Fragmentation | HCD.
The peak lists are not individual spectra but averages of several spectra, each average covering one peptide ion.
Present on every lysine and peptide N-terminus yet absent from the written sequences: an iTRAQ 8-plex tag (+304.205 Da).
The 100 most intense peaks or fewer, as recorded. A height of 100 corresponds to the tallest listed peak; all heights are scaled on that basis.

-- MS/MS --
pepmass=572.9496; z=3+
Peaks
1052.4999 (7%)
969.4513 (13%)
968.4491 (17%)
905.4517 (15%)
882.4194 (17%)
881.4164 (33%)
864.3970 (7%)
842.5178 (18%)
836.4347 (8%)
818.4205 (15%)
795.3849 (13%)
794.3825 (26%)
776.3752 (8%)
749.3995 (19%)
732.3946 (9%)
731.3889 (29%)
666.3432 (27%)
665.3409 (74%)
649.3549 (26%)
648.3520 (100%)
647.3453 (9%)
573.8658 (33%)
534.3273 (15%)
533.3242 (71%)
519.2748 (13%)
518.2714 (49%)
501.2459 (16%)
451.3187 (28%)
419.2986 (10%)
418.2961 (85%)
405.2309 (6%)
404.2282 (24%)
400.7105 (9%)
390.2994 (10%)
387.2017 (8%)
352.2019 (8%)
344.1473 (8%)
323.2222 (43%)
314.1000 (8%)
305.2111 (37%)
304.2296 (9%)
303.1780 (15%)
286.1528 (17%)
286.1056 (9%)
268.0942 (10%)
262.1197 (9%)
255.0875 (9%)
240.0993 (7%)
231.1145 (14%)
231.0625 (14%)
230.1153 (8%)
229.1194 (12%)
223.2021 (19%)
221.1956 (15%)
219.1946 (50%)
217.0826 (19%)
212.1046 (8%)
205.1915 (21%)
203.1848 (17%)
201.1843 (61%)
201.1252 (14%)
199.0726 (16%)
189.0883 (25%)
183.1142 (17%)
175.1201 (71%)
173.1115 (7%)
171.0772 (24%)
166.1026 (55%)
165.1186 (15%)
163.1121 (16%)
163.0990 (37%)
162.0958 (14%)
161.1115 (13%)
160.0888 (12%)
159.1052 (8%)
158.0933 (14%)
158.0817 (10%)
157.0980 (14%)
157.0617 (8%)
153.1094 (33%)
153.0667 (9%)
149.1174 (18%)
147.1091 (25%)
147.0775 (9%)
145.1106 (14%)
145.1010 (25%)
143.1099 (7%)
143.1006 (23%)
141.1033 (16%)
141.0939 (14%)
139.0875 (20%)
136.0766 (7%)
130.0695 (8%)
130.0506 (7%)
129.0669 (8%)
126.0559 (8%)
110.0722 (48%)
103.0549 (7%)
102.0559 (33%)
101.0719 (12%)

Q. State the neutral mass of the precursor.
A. Subtract 1.00728 from the m/z and multiply the result by 3: 1715.827 Da.

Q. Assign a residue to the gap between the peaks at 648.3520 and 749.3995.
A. Taking the difference yields 101.0475, in agreement with threonine (T), residue mass 101.0477.

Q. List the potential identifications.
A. LDDTSSEFNTQR, 0.99

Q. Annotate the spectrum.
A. 101.0719 [Imm-Q] | 102.0559 [Imm-E] | 158.0933 [y1-NH3] | 175.1201 [y1] | 286.1528 [y2-NH3] | 303.1780 [y2] | 305.2111 [tag ion] | 387.2017 [y3-NH3] | 390.2994 [a1] | 404.2282 [y3] | 405.2309 [y3 iso1] | 418.2961 [b1] | 419.2986 [b1 iso1] | 501.2459 [y4-NH3] | 518.2714 [y4] | 519.2748 [y4 iso1] | 533.3242 [b2] | 534.3273 [b2 iso1] | 648.3520 [b3] | 649.3549 [b3 iso1] | 665.3409 [y5] | 666.3432 [y5 iso1] | 731.3889 [b4-H2O] | 732.3946 [b4-H2O iso1] | 749.3995 [b4] | 776.3752 [y6-H2O] | 794.3825 [y6] | 795.3849 [y6 iso1] | 818.4205 [b5-H2O] | 836.4347 [b5] | 864.3970 [y7-NH3] | 881.4164 [y7] | 882.4194 [y7 iso1] | 905.4517 [b6-H2O] | 968.4491 [y8] | 969.4513 [y8 iso1] | 1052.4999 [b7]

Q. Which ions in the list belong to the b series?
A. b1, b2, b3, b4, b5 and b7.